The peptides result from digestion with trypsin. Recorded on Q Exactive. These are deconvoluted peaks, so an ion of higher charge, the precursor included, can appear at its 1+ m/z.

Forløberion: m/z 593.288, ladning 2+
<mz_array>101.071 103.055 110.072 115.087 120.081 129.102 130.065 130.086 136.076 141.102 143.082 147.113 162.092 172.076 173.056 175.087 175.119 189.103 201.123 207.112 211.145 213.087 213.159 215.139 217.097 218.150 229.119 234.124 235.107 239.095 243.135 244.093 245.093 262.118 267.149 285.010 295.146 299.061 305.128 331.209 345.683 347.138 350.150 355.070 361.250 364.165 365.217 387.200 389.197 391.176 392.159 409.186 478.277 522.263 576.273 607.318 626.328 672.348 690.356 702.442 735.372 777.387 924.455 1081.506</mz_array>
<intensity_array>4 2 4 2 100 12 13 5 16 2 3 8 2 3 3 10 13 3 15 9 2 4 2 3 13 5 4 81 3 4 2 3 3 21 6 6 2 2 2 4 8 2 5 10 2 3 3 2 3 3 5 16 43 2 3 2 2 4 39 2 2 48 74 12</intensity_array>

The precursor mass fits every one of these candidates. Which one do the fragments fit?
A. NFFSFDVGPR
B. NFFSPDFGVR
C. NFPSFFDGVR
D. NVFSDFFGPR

Which one? B, NFFSPDFGVR. Matched b and y ion counts: 8 for A, 10 for B, 4 for C and 1 for D.

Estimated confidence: confident, 99%
Annotated peaks: immonium F (120.081), a2 (234.124), y8 (924.455), y7 (777.387), y4 (478.277), y6 (690.356), b2 (262.118), b3 (409.186), y1 (175.119), int(FS-H2O) (217.097), int(FS-CO) (207.112), y6(2+) (345.683), int(FF-CO) (267.149), b3-NH3 (392.159), y6-H2O (672.348), y3 (331.209), int(PD) (213.087), b3-H2O (391.176), y7(2+) (389.197), b2-NH3 (245.093), int(FS) (235.107), y5-NH3 (576.273), int(FF) (295.146)